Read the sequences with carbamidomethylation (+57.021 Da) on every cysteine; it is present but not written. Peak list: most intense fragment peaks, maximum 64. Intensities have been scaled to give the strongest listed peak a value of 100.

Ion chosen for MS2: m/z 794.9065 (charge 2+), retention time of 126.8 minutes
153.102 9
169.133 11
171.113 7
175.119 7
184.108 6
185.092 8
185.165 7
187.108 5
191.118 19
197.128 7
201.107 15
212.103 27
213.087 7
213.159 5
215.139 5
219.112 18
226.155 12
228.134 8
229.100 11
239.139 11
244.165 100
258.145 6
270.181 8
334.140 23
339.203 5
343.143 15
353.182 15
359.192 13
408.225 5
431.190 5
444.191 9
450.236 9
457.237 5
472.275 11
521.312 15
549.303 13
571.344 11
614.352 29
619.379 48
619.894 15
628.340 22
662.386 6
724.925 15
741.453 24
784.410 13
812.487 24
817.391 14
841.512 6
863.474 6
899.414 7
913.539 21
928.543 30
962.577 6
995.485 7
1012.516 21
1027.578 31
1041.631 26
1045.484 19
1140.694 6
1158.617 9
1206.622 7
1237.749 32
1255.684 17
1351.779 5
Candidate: FADPMNTAGLVIDPK
Confidence: 0.99
Modifications: none
Calculated monoisotopic mass: 1587.7967 Da
Intensity explained: 40%
Protein: Fructose-1,6-bisphosphate aldolase/phosphatase (fbp, O67659)
Position in protein: 146-160
Organism: Aquifex aeolicus
Observed mass: 1587.798 Da
Termini: one end was not made by the enzyme
Identified fragments: a_2 (191.12), b_2 (219.11), y_2-H2O (226.16), y_2 (244.17), int(GLV) (270.18), b_3 (334.14), int(PMN) (343.14), y_3 (359.19), b_4 (431.19), int(PMNT) (444.19), y_4 (472.28), y_5 (571.34), y_12^2+ (628.34), y_7 (741.45), y_8 (812.49), y_9 (913.54), y_10 (1027.58), y_11 (1158.62)

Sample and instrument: The sample is from Aquifex aeolicus. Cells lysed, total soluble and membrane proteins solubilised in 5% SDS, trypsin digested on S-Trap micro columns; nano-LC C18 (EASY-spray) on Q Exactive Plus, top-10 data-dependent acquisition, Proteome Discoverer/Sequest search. Sample details: strain: VF5; material: cells; medium: SME mineral medium with thiosulfate under H2/CO2; time: late exponential phase; extract: total protein extract (5% SDS), S-Trap digestion. The protein sample was treated with trypsin for digestion. Acquired with HCD fragmentation.